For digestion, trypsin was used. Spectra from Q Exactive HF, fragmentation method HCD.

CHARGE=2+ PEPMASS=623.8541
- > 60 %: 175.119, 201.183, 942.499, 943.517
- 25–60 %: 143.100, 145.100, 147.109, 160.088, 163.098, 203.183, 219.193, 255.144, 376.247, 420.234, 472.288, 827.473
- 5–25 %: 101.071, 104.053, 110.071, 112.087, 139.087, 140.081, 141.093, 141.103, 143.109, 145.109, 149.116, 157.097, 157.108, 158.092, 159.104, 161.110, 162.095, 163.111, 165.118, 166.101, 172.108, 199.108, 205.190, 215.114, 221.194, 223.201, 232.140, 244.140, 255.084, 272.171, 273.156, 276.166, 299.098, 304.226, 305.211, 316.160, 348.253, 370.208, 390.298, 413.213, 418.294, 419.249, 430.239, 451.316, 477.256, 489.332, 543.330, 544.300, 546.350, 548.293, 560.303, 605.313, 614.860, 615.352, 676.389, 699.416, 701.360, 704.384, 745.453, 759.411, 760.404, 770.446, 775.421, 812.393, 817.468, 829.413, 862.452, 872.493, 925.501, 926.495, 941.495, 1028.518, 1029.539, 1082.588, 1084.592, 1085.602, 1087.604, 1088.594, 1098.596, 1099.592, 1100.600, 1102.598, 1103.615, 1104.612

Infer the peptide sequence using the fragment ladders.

With m/z 623.8541 and charge 2+, the precursor has a neutral mass of 1245.694 Da.

y ladder (C-terminus first), start = water + proton (19.018):
y1 175.119: +156.101 = R
y2 232.140: +57.021 = G
y4 430.239: +198.099 = a gap consistent with P + T
y5 543.330: +113.091 = L/I
y(n) 699.416: +156.086 = a gap consistent with R, or G + V
y(n) 770.446: +71.030 = A
y(n) 827.473: +57.027 = G
Gap from the last y ion to MH+: 419.23 = D with the terminal +304.21

Reading from the N-terminal end, the b series starts at a proton (1.007):
b1 420.234: +419.227 = D with the terminal +304.21
b2 477.256: +57.022 = G
b3 548.293: +71.037 = A
b4 605.313: +57.020 = G
b5 704.384: +99.071 = V
b6 817.468: +113.084 = L/I

That gives [+304.2054]-DGAGVL<198.099>GR; these steps do not settle the rest. Mass does not tell L from I, so L stands for either.

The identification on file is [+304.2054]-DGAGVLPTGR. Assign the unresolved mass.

PT accounts for the 198.099 gap (calc. 198.100).
Total: 1245.698 Da calculated, 1245.694 Da from the precursor.

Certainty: near certain, 99%
Peak assignments: 175.119 y1, 232.140 y2, 430.239 y4, 543.330 y5, 272.171 y5++, 699.416 y7, 770.446 y8, 827.473 y9, 420.234 b1, 477.256 b2, 548.293 b3, 605.313 b4, 704.384 b5, 817.468 b6, 157.108 y1-H2O, 158.092 y1-NH3, 215.114 y2-NH3, 316.160 y3-NH3, 413.213 y4-NH3, 676.389 a5, 614.860 precursor-H2O++, 615.352 precursor-NH3++, 112.087 imm. R-NH3, 305.211 tag ion